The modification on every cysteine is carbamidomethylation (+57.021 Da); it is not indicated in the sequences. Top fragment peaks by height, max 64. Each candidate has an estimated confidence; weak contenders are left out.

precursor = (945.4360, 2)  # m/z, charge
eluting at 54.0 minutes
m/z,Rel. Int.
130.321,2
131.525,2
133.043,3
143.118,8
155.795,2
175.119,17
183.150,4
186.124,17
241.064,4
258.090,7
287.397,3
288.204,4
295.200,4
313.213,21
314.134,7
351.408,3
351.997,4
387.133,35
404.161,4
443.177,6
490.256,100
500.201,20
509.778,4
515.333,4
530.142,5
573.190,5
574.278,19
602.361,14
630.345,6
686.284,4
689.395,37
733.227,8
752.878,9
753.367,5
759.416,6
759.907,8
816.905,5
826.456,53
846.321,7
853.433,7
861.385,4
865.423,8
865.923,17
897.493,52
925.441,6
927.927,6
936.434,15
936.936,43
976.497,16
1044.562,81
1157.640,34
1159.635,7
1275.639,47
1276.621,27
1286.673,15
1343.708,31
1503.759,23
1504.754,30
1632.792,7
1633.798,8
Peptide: CPECGEIFAHSSNLLR, probability 0.99
Elemental formula: C79H124N24O26S2
Mass error: +0.8 ppm
Explained intensity: 57%
Protein: Zinc finger protein 263 (ZNF263, O14978)
Protein positions: 492-507
Protein's organism: Homo sapiens
Observed mass: 1888.857 Da
Stretches of unproven order: N13-L14
Interpreted peaks: y1 = 175.119, y2 = 288.204, y4 = 515.333, y5 = 602.361, y6 = 689.395, y7 = 826.456, y8 = 897.493, y9 = 1044.562, y10 = 1157.640, y11 = 1286.673, y12 = 1343.708, y13 = 1503.759, y14 = 1632.792, y14^2 = 816.905, y15^2 = 865.423, b2 = 258.090, b3 = 387.133, b6 = 733.227, b7 = 846.321, a1 = 133.043, p-H2O^2 = 936.434, p-NH3^2 = 936.936, internal PECGEI = 686.284, y13 iso1 = 1504.754, y14 iso1 = 1633.798

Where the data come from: The sample derives from Homo sapiens. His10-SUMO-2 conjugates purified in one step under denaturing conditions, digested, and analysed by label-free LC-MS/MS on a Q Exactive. Protease used: trypsin. Peptide fragmentation: HCD.